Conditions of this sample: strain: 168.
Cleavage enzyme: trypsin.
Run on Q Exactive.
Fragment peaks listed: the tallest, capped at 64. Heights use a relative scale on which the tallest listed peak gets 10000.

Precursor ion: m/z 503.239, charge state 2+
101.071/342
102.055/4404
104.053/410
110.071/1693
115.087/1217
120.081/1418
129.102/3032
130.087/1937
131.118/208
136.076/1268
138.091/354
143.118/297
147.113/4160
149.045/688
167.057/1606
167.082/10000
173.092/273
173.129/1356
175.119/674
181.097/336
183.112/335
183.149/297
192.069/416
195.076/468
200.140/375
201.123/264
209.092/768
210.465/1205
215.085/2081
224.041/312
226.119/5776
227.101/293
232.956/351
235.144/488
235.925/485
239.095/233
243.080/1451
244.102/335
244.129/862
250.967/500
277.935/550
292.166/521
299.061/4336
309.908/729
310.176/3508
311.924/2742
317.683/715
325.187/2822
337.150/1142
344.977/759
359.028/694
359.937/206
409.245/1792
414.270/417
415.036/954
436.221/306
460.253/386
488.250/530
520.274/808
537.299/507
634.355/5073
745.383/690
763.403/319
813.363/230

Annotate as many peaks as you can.
* 147.113 = y1
* 310.176 = y2
* 409.245 = y3
* 537.299 = y4
* 634.355 = y5
* 317.683 = y5²⁺
* 763.403 = y6
* 243.080 = b2
* 129.102 = y1-H2O
* 130.087 = y1-NH3
* 292.166 = y2-H2O
* 520.274 = y4-NH3
* 745.383 = y6-H2O
* 215.085 = a2
* 325.187 = internal PQV
* 488.250 = internal PQVY
* 101.071 = imm. Q
* 102.055 = imm. E
* 104.053 = imm. M
* 136.076 = imm. Y

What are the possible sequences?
{"[-17.0265]-QMEPQVYK": "99%"}

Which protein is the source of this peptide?
Uncharacterized protein YgxA (ygxA, Q04385), residues 181 to 188.

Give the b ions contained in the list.
b2.

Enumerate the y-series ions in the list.
y1, y2, y3, y4, y5 and y6.

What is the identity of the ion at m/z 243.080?
What appears at m/z 243.080 is b2, namely the first 2 residues (QM), charge 1+.